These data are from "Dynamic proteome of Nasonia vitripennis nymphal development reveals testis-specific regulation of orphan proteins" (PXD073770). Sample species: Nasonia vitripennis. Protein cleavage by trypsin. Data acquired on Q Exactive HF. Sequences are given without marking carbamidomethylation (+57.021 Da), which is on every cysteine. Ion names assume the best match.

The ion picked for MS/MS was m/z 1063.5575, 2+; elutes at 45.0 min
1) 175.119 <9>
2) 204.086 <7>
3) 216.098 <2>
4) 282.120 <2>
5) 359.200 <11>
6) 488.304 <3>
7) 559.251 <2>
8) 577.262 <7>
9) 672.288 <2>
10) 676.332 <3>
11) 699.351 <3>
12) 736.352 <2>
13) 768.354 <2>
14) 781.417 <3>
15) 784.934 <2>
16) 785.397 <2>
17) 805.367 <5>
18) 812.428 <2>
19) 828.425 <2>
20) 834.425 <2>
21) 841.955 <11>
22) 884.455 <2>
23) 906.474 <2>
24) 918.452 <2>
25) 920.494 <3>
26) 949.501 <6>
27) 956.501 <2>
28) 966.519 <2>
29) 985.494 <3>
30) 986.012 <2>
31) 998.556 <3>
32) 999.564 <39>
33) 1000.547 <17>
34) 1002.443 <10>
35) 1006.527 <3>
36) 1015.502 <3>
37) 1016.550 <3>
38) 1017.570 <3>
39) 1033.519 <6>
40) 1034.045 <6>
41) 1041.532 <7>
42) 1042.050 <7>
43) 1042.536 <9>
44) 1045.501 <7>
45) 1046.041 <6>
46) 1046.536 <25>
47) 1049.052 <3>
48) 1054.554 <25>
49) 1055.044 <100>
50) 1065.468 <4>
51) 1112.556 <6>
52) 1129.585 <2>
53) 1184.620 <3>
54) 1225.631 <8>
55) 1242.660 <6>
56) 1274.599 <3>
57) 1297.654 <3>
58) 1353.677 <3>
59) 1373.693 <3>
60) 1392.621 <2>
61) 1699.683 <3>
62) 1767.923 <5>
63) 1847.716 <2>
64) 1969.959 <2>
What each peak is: 175.119 -> y(1), 216.098 -> b(2), 359.200 -> y(3), 672.288 -> b(6), 699.351 -> y(6)-NH3, 768.354 -> b(7)-NH3, 784.934 -> y(13)++, 812.428 -> y(7)-NH3, 841.955 -> y(14)++, 884.455 -> b(8), 906.474 -> y(15)++, 949.501 -> y(8)-NH3, 966.519 -> y(8), 1006.527 -> y(17)++, 1054.554 -> parent-H2O++, 1055.044 -> parent-NH3++, 1112.556 -> y(9)-NH3, 1129.585 -> y(9), 1225.631 -> y(10)-NH3, 1242.660 -> y(10), 1297.654 -> b(11), 1767.923 -> b(15)
Interpretation: NTVENNLVLYHISNRPSR (very strong, 99%)
Elemental formula: C91H148N30O29
Monoisotopic mass: 2125.1028 Da
Explained intensity: 48%
Bonds covered: 12 of 17
Precursor neutral mass: 2125.100 Da